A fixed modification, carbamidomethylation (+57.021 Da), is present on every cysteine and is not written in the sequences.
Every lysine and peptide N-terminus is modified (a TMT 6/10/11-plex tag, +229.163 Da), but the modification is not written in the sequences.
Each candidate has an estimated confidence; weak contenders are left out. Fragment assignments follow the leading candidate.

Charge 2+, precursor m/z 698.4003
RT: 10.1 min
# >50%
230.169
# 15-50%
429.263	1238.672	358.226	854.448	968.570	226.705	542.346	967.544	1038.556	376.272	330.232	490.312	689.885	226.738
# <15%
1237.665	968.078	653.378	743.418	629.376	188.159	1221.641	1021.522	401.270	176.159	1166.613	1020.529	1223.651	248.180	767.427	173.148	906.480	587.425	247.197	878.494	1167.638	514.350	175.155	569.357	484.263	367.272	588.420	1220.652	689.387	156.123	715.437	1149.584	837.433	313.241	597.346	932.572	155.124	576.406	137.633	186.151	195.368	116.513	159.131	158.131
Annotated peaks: 376.272 -> y1 | 490.312 -> y2 | 653.378 -> y3 | 767.427 -> y4 | 854.448 -> y5 | 967.544 -> y6 | 484.263 -> y6 2+ | 1038.556 -> y7 | 358.226 -> b1 | 429.263 -> b2 | 542.346 -> b3 | 629.376 -> b4 | 743.418 -> b5 | 906.480 -> b6 | 1020.529 -> b7 | 837.433 -> y5-NH3 | 330.232 -> a1 | 401.270 -> a2 | 514.350 -> a3 | 878.494 -> a6 | 689.387 -> parent-H2O 2+ | 689.885 -> parent-NH3 2+ | 230.169 -> whole tag | 1021.522 -> b7 13C
Assignment: QAISNYNK
Certainty: very high
Precursor mass error: -4.5 ppm
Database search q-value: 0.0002
Neutral mass: 1394.786 Da

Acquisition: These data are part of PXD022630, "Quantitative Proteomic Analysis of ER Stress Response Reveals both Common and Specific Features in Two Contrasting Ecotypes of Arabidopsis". Source species: Arabidopsis thaliana. Sample conditions: material: whole seedlings. Proteolysis was carried out with trypsin. Acquisition: HCD on Q Exactive.